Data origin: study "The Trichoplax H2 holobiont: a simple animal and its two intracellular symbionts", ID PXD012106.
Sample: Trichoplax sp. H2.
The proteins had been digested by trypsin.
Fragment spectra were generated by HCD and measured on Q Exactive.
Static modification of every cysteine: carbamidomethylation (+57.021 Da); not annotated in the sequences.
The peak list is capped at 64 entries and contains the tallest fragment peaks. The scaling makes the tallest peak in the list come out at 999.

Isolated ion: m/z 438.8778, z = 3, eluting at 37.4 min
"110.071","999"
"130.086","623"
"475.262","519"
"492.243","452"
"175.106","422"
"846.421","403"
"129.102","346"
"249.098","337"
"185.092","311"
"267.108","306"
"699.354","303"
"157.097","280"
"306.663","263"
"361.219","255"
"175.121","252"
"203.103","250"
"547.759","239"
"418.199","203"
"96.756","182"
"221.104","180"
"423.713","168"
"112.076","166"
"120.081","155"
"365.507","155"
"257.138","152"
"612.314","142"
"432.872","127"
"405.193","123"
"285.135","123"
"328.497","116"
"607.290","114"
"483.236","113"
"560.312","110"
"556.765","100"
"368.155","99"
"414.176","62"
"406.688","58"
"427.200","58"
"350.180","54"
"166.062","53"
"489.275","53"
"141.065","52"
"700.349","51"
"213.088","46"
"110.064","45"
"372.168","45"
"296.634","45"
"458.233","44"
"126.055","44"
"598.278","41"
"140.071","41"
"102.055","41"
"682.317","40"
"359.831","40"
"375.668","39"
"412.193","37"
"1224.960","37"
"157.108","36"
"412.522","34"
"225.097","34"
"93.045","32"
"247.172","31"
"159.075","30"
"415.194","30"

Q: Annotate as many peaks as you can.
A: y(1) at 175.121, y(3) at 361.219, y(4) at 475.262, y(5) at 612.314, y(5)(2+) at 306.663, y(6) at 699.354, y(6)(2+) at 350.180, y(7) at 846.421, y(7)(2+) at 423.713, y(8)(2+) at 492.243, y(8)(3+) at 328.497, y(9)(2+) at 556.765, y(10)(2+) at 607.290, y(10)(3+) at 405.193, b(2) at 203.103, y(1)-H2O at 157.108, y(4)-NH3 at 458.233, y(8)-H2O(2+) at 483.236, y(9)-H2O(2+) at 547.759, y(10)-H2O(2+) at 598.278, b(2)-H2O at 185.092, a(2) at 175.106, parent-H2O(3+) at 432.872, int SH at 225.097, int EH-H2O at 249.098, int HF-CO at 257.138, int EH at 267.108, int HF at 285.135, int TEH at 368.155, int HFS at 372.168, int EHF at 414.176, E immonium at 102.055, H immonium at 110.071, F immonium at 120.081

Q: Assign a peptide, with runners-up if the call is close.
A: TTEHFSHNSVR - very strong